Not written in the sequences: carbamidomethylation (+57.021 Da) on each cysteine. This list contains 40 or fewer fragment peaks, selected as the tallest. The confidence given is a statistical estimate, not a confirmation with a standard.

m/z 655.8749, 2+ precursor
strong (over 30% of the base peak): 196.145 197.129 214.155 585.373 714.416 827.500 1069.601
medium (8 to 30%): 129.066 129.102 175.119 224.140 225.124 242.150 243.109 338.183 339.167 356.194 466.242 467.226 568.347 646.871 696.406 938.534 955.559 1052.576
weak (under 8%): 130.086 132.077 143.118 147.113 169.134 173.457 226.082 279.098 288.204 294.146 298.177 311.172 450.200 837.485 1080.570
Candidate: QINQIEPSLIR
Confidence: very high, 99%
Modified residues: none
Chemical formula: C57H99N17O18
Explained intensity: 75%
Cleavages seen: 7 of 10
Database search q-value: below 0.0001
Protein match: Metal-dependent carboxypeptidase (taq, D5RE17)
Order not fixed by the main ion series: Q1-I2, P7-L9
Peak labels:
y1+ 175.119
y2+ 288.204
y5+ 585.373
y6+ 714.416
y7+ 827.500
y8+ 955.559
y9+ 1069.601
b2+ 242.150
b3+ 356.194
y5-NH3+ 568.347
y6-H2O+ 696.406
y8-NH3+ 938.534
y9-NH3+ 1052.576
b2-H2O+ 224.140
b2-NH3+ 225.124
b3-H2O+ 338.183
b3-NH3+ 339.167
b4-H2O+ 466.242
b4-NH3+ 467.226
a2+ 214.155
parent-H2O++ 646.871
NQ internal 243.109
PSL internal 298.177

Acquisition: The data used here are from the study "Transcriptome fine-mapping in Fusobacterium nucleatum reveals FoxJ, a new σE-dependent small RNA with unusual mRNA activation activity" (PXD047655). The origin of the sample is Fusobacterium nucleatum subsp. nucleatum ATCC 23726. Conditions of this sample: strain: ATCC 23726; material: cells; genome: NZ_CP028109.1. Proteolytic enzyme: trypsin. The measurements used Orbitrap Fusion as the mass spectrometer and HCD for fragmentation.